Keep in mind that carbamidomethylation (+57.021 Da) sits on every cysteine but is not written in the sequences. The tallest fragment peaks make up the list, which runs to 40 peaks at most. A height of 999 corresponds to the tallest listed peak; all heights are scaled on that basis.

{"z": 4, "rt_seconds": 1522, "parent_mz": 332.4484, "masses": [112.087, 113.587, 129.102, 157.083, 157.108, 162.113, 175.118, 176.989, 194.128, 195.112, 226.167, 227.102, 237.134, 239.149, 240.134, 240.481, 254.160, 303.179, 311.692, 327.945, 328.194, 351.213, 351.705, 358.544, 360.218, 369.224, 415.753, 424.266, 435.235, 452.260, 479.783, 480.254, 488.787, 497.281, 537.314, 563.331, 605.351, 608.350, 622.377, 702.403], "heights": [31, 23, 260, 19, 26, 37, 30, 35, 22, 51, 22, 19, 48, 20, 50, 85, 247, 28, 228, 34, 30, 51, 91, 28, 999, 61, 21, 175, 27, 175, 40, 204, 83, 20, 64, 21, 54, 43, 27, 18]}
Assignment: RPPEKPPRPPR
Estimated confidence: 99%
Modified residues: none; Formula: C59H99N21O14; Error: -2.7 ppm; Intensity explained: 85%; Cleavages seen: 7 of 10; Source protein: Early estrogen-induced gene 1 protein (EEIG1, Q5T9C2); Residues: 286-296; Species: Homo sapiens; Observed mass: 1325.764 Da; Order not fixed by the main ion series: R1-P2, P7-R8
Identified fragments: 360.22 is y6^2, 254.16 is b2, 311.69 is y5^2, 480.25 is b4, 424.27 is y7^2, 452.26 is a4, 351.71 is y6-NH3^2, 240.48 is y6^3, 488.79 is y8^2, 537.31 is y9^2, 369.22 is y3, 605.35 is y5-NH3, 195.11 is internal PP, 351.21 is b3, 237.13 is b2-NH3, 608.35 is b5, 479.78 is b8^2, 327.95 is precursor-H2O^4, 112.09 is imm R-NH3, 175.12 is y1, 328.19 is precursor-NH3^4, 303.18 is y5-NH3^2, 358.54 is y9^3, 622.38 is y5, 157.11 is y1-H2O, 226.17 is a2, 415.75 is y7-NH3^2, 227.10 is internal PE, 702.40 is y6-NH3

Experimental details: The specimen is from Homo sapiens. Fragmented by HCD.